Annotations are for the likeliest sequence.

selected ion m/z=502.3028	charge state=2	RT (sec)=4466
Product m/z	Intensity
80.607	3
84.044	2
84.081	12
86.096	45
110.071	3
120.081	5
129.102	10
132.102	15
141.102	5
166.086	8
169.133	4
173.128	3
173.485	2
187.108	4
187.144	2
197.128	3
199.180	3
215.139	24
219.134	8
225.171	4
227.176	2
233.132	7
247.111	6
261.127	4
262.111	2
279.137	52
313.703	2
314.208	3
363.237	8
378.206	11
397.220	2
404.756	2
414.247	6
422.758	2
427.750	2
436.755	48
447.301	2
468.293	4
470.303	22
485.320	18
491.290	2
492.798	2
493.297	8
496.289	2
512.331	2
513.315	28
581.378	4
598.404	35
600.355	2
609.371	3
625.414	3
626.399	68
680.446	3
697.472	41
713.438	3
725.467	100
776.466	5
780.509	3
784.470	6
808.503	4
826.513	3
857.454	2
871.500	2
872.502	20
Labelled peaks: 132.102 y1 +L; 279.137 y2 +M(ox); 378.206 y3 +V; 491.290 y4 +L; 414.247 b4; 513.315 b5 +V; 626.399 b6 +L; 313.703 b6²⁺; 725.467 b7 +V; 363.237 b7²⁺; 872.502 b8 +M(ox); 436.755 b8²⁺; 215.139 y2-CH4SO; 261.127 y2-H2O; 314.208 y3-CH4SO; 397.220 b4-NH3; 496.289 b5-NH3; 609.371 b6-NH3; 808.503 b8-CH4SO; 427.750 b8-H2O²⁺; 485.320 a5; 598.404 a6; 697.472 a7; 470.303 precursor-CH4SO²⁺; 493.297 precursor-H2O²⁺; 187.108 internal SV; 247.111 internal VM(ox); 86.096 imm(L/I)
Assignment: RLGSVLVM(ox)L
Confidence: very likely, 95%
Mods: oxidation on M8; Elemental formula: C44H82N12O12S; Monoisotopic mass: 1002.5896 Da; Matched intensity: 81%; Cleavages seen: 5 of 8; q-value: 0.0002; Protein match: CCR4-NOT transcription complex subunit 11 (CNOT11, Q9UKZ1); Taxon: Homo sapiens; Precursor neutral mass: 1002.591 Da; Order not fixed by the main ion series: R1-S4

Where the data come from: The sample was prepared from Homo sapiens. Sample conditions: run type: fraction series; strain: SK-N-MC expressing HLA-A*02:01; material: cells; health: Ewing sarcoma; treatment: interferon gamma; dose: 100 IU/mL; time: 24 h; extract: HLA class I peptides (bb7.2 immunoprecipitation); fraction: 6. Data were acquired on peptides that had not been treated with a protease. The instrument was Orbitrap Fusion, and the fragmentation method was HCD.